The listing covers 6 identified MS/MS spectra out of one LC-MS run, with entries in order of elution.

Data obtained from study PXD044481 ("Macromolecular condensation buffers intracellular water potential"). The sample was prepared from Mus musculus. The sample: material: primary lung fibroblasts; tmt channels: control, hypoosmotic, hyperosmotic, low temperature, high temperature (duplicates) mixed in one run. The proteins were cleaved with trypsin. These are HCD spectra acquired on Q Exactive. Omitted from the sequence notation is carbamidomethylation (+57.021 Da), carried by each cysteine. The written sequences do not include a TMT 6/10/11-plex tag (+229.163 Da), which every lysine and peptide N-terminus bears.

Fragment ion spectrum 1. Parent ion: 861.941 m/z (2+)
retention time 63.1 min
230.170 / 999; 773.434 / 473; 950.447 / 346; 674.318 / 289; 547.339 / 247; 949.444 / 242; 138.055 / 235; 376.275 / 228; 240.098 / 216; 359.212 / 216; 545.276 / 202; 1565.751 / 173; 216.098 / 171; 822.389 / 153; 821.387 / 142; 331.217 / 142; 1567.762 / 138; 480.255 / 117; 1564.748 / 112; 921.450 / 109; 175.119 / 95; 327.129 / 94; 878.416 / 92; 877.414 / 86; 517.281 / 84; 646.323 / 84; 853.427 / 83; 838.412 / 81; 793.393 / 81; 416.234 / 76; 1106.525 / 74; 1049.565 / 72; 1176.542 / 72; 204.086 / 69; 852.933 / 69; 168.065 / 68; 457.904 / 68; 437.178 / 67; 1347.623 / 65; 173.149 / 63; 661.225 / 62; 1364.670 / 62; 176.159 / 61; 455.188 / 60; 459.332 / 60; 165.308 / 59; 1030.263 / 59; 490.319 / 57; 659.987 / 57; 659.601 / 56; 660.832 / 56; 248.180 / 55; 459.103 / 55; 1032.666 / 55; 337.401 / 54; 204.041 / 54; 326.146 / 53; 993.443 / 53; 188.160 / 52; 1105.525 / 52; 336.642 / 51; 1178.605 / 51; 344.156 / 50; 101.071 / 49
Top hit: EGEEFQPEGNK picked at isotope +1 (high, 99%)
Intensity explained: 55% | Taxon: Mus musculus | Precursor neutral mass: 1721.867 Da (M+1 peak)
Peak assignments: 101.071 Q immonium; 230.170 cleaved tag; 331.217 a1; 359.212 b1; 376.275 y1; 416.234 b2; 490.319 y2; 517.281 a3; 545.276 b3; 547.339 y3; 646.323 a4; 674.318 b4; 773.434 y5; 793.393 a5; 821.387 b5; 822.389 b5+i; 852.933 prec-17(2+); 921.450 a6; 949.444 b6; 950.447 b6+i

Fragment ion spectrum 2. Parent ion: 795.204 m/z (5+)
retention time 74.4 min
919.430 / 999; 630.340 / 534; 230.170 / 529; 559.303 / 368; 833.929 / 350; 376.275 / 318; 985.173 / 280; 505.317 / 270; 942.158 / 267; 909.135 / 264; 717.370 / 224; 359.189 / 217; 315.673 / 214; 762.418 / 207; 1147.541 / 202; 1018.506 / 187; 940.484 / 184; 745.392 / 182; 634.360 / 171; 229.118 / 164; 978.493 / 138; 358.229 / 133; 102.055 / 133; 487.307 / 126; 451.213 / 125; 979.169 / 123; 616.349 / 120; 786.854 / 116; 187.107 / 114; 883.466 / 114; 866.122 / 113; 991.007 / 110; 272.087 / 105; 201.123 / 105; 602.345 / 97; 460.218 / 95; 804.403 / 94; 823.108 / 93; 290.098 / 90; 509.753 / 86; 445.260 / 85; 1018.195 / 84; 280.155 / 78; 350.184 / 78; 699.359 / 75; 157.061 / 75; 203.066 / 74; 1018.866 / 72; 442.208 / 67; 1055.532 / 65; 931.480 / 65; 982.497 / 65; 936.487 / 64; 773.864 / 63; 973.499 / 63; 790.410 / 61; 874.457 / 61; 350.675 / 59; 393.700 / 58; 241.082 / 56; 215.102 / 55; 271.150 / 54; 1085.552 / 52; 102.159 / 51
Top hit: QSNASSDVEVEEKETNVSKEDTDQEEK picked at isotope +1 (high, 98%)
Intensity explained: 82% | Taxon: Mus musculus | Precursor neutral mass: 3970.984 Da (M+1 peak)
Peak assignments: 102.055 E immonium; 187.107 internal-VS; 201.123 internal-VE-28; 203.066 internal-SD; 215.102 internal-DV; 229.118 internal-VE; 230.170 cleaved tag; 272.087 internal-SSD-18; 290.098 internal-SSD; 358.229 b1; 376.275 y1; 445.260 b2; 487.307 y2-18; 505.317 y2; 559.303 b3; 602.345 a4; 616.349 y3-18; 630.340 b4; 634.360 y3; 699.359 b5-18; 717.370 b5; 745.392 y4-17; 762.418 y4; 790.410 y9(2+); 804.403 b6; 823.108 y15(3+); 833.929 y10(2+); 866.122 y16(3+); 874.457 y11-18(2+); 883.466 y11(2+); 909.135 y17(3+); 919.430 b7; 931.480 b13(2+); 940.484 y12(2+); 942.158 y18(3+); 978.493 y6; 982.497 y13-17(2+); 985.173 y19(3+); 991.007 y13(2+); 1018.195 y20(3+); 1018.506 b8; 1055.532 y14(2+); 1085.552 y22(3+); 1147.541 b9

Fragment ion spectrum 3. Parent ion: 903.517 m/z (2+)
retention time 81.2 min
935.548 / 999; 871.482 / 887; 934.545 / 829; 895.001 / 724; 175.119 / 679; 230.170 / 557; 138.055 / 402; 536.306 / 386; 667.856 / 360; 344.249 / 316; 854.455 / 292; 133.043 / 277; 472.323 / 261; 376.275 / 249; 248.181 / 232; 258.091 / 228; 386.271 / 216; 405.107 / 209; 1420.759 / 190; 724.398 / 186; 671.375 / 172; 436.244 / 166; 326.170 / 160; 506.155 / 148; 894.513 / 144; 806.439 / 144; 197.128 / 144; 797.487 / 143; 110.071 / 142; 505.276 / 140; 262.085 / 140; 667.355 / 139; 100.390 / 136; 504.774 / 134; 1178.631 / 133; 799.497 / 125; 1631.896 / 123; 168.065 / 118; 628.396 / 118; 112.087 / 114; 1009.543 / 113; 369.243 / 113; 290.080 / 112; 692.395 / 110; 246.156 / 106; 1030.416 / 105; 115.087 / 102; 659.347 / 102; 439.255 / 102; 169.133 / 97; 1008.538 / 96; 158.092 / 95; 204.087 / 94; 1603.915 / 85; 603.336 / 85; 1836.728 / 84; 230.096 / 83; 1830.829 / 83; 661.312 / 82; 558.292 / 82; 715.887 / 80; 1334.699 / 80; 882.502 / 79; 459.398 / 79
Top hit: RLEAGDHPVELLAR picked at isotope +1 (high, 99%)
Intensity explained: 49% | Taxon: Mus musculus | Precursor neutral mass: 1805.019 Da (M+1 peak)
Peak assignments: 110.071 H immonium; 112.087 R-17 immonium; 158.092 y1-17; 175.119 y1; 230.170 cleaved tag; 246.156 y2; 326.170 internal-PVE; 386.271 b1; 439.255 internal-PVEL; 472.323 y4; 504.774 b7(2+); 505.276 b7(2+)+i; 628.396 b3; 667.355 b10(2+); 667.856 b10(2+)+i; 797.487 y7; 854.455 b6-17; 871.482 b6; 934.545 y8; 935.548 y8+i; 1008.538 b7; 1009.543 b7+i

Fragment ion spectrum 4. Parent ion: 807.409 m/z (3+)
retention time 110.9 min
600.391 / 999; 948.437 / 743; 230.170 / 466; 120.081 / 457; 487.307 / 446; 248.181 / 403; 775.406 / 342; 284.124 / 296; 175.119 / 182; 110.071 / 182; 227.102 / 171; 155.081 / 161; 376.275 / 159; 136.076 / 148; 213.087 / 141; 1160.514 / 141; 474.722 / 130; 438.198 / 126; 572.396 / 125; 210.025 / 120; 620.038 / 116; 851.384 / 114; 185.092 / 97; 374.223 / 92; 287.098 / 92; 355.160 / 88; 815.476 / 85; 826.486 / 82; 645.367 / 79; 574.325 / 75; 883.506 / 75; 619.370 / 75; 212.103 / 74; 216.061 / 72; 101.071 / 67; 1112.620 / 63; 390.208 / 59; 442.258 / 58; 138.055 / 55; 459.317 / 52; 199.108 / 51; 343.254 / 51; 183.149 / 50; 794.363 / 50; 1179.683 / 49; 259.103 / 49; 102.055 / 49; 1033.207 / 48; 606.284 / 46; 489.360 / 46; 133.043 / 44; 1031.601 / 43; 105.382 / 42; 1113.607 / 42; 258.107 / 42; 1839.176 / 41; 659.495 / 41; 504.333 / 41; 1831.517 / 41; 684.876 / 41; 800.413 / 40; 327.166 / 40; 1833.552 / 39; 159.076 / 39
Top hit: GSLIPEGATGFPDPGSTSENTR picked at isotope +1 (fairly high, 90%)
Intensity explained: 64% | Taxon: Mus musculus | Precursor neutral mass: 2419.205 Da (M+1 peak)
Peak assignments: 102.055 E immonium; 120.081 F immonium; 155.081 internal-PG; 159.076 internal-TG; 175.119 y1; 185.092 internal-PD-28; 199.108 internal-PE-28; 213.087 internal-PD; 227.102 internal-PE; 230.170 cleaved tag; 258.107 internal-EGA; 284.124 internal-PEG; 355.160 internal-PEGA; 374.223 b2; 390.208 y3; 459.317 a3; 474.722 y9(2+); 487.307 b3; 572.396 a4; 600.391 b4; 606.284 y5; 794.363 y7; 826.486 b6; 851.384 y8; 883.506 b7; 948.437 y9; 1112.620 b10; 1160.514 y11

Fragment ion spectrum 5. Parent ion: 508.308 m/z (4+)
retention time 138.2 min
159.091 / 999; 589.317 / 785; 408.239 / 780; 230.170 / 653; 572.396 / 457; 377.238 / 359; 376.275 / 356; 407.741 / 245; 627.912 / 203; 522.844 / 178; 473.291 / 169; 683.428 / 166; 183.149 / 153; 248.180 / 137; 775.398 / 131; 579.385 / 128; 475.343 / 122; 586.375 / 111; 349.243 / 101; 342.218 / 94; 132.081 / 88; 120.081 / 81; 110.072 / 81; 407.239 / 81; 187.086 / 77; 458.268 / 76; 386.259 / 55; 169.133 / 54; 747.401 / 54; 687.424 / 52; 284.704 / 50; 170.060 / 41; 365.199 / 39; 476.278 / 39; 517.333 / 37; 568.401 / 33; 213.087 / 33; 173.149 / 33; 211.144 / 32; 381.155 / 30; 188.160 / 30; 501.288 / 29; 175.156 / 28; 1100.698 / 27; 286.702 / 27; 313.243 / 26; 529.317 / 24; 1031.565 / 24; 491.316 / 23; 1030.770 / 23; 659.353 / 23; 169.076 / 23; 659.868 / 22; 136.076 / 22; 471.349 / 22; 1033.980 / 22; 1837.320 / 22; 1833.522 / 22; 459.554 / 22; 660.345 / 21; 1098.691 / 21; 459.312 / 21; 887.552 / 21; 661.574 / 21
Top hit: FPDWPIKDPVK picked at isotope +1 (high, 99%)
Intensity explained: 68% | Taxon: Mus musculus | Precursor neutral mass: 2029.203 Da (M+1 peak)
Peak assignments: 120.081 F immonium; 159.091 W immonium; 183.149 internal-PI-28; 211.144 internal-PI; 213.087 internal-PD; 230.170 cleaved tag; 286.702 y3(2+); 349.243 a1; 376.275 y1; 377.238 b1; 471.349 internal-IK; 473.291 internal-KD; 475.343 y2; 522.844 y5(2+); 568.401 internal-PIK; 572.396 y3; 579.385 y6(2+); 586.375 internal-IKD; 589.317 b3; 627.912 y7(2+); 683.428 internal-PIKD; 687.424 y4; 747.401 a4; 775.398 b4

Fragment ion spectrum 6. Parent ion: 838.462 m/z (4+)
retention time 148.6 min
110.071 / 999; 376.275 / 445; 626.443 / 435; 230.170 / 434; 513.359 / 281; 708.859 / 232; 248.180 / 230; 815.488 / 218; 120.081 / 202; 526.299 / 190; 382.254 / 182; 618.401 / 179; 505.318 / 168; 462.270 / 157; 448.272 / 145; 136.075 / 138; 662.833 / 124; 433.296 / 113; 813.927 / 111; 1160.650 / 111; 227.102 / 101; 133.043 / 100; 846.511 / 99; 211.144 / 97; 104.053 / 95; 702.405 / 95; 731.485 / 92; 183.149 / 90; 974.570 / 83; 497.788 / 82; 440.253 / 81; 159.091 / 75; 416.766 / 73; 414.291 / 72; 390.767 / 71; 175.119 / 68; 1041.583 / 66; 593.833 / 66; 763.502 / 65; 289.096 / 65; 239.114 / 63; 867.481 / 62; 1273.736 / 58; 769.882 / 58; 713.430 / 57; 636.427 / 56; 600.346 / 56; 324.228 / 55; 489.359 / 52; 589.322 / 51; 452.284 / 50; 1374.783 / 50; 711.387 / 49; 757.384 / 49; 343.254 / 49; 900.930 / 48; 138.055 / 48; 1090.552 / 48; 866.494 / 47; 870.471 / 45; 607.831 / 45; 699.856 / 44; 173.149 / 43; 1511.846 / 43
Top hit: LAVIHCAGYSDPILVHTLWQDIIEK picked at isotope +1 (high, 99%)
Intensity explained: 69% | Taxon: Mus musculus | Precursor neutral mass: 3349.819 Da (M+1 peak)
Peak assignments: 110.071 H immonium; 133.043 C(cam) immonium; 136.075 Y immonium; 159.091 W immonium; 183.149 internal-PI-28; 211.144 internal-PI; 230.170 cleaved tag; 239.114 internal-HT; 289.096 internal-CAG; 324.228 internal-PIL; 343.254 b1; 376.275 y1; 382.254 b5(2+); 414.291 b2; 462.270 b6(2+); 497.788 b7(2+); 505.318 y2; 513.359 b3; 526.299 b8(2+); 607.831 b9(2+); 618.401 y3; 626.443 b4; 699.856 b11-18(2+); 708.859 b11(2+); 731.485 y4; 757.384 b12(2+); 763.502 b5; 813.927 b13(2+); 846.511 y5; 870.471 b14(2+); 974.570 y6; 1160.650 y7; 1273.736 y8; 1374.783 y9; 1511.846 y10